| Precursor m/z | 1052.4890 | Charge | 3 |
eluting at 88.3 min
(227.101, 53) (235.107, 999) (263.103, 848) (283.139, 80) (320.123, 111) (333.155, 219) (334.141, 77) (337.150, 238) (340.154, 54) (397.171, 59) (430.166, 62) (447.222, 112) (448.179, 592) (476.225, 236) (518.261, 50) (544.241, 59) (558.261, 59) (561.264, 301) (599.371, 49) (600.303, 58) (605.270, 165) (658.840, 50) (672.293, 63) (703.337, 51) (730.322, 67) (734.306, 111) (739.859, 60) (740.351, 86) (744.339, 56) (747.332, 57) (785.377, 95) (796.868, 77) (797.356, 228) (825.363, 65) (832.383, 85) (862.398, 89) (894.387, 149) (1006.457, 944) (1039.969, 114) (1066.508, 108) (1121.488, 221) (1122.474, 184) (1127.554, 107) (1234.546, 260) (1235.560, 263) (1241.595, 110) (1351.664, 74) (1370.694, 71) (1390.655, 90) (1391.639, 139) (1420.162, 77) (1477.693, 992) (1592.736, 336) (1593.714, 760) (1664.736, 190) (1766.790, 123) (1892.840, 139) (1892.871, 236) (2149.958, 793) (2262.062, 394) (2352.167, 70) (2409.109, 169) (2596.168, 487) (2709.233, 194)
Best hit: DFGQIDAFIANAGATAN[+0.9840]SGVIDGSKEEWDR [probable, 95%]
Molecular formula: C136H203N37O50
Precursor error: -0.9 ppm
Bond coverage: 19 of 29
Protein match: L-xylulose reductase (SMACR_05842, A0A8S8ZL83)
Residues: 101-130
Protein's organism: Sordaria macrospora
Neutral mass: 3154.445 Da
Order not shown by the fragments: D1-F2, D6-A7, I9-A12, G13-A14, G19-V20, G23-S24, W28-R30
Assigned peaks:
235.107 → a2
263.103 → b2
320.123 → b3
333.155 → internal FGQ
334.141 → internal DAF
430.166 → b4-H2O
447.222 → internal IDAF
448.179 → b4
476.225 → y3
544.241 → b5-NH3
561.264 → b5
605.270 → y4
734.306 → y5
747.332 → b7
796.868 → y14++
832.383 → y15++
862.398 → y6
894.387 → b8
1006.457 → y8
1121.488 → y9
1234.546 → y10
1390.655 → y12
1391.639 → b14
1477.693 → y13
1592.736 → y14
1892.871 → y18
2262.062 → y22
2409.109 → y23

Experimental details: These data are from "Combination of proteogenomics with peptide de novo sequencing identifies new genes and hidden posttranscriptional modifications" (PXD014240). Biological source: Sordaria macrospora. Sample conditions: strain: R19027 (wild type); genotype: wild type; genome: PRJNA391581; material: mycelium; time: 7 days; medium: BMM liquid medium; method: trypsin digestion, pH 8. The sample was digested using trypsin.